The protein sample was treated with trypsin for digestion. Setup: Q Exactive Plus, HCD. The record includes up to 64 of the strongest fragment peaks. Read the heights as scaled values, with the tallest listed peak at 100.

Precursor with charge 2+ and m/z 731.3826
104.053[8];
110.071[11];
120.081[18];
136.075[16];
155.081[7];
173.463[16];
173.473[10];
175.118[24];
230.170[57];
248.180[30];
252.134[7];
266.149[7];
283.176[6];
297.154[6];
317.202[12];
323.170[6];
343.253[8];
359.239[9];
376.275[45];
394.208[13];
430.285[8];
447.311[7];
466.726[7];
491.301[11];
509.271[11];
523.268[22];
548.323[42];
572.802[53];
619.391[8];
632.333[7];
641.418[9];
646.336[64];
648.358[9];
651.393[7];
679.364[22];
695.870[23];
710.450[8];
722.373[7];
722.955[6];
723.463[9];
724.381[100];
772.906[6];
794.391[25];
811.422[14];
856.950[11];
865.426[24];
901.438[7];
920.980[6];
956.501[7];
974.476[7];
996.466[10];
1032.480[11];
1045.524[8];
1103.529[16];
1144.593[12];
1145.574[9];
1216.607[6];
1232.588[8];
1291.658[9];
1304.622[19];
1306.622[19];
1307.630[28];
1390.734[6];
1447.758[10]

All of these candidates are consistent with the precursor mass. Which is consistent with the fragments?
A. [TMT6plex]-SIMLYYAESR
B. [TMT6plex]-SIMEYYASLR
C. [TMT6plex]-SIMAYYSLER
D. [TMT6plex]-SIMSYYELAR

Answer: D
Match counts for b and y ions: 6 for A, 6 for B, 7 for C and 12 for D.

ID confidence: 99%
Peak identities:
| m/z | ion |
|---|---|
| 104.053 | immonium M |
| 136.075 | immonium Y |
| 175.118 | y1 |
| 230.170 | whole tag |
| 317.202 | b1 |
| 359.239 | y3 |
| 430.285 | b2 |
| 648.358 | b4 |
| 722.373 | prec-H2O++ |
| 811.422 | b5 |
| 901.438 | y7 |
| 974.476 | b6 |
| 1032.480 | y8 |
| 1103.529 | b7 |
| 1145.574 | y9 |
| 1216.607 | b8 |